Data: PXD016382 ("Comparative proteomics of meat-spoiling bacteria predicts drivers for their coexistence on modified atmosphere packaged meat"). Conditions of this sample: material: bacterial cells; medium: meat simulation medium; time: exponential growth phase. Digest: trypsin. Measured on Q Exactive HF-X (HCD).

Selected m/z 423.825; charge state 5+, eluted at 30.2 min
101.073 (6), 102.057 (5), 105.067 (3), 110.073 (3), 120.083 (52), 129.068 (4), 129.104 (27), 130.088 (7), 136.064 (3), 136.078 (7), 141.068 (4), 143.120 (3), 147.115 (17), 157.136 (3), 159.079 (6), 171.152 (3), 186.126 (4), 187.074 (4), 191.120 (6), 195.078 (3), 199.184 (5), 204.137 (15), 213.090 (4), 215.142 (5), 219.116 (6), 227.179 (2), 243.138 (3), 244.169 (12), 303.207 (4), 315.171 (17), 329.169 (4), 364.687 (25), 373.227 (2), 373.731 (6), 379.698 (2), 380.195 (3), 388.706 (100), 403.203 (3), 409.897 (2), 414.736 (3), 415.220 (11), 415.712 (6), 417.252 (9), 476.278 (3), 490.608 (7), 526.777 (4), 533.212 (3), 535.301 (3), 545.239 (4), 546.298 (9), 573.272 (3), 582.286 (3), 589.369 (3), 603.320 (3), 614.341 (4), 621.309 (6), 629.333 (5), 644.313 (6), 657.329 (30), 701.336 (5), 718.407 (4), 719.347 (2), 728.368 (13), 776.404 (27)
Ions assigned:
129.104: y1-H2O
147.115: y1
244.169: y2
130.088: y1-NH3
490.608: y12+++
159.079: a2
101.073: immonium Q
102.057: immonium E
614.341: y10++
187.074: b2
110.073: immonium H
533.212: b5
409.897: y10+++
Best candidate: GEQM[+15.9949]AILEHKPNHQLEPK - 0.90
PTMs: oxidation on M4
Elemental formula: C91H147N27O29S
Cleavages seen: 6 of 17
Protein: DUF1269 domain-containing protein (RAK27_15400, A0AAW9K2E5)
Location: 34-51
Species: Carnobacterium maltaromaticum
Neutral mass: 2114.089 Da
Order not fixed by the main ion series: G1-E2, Q3-A5, L7-E8, H9-E16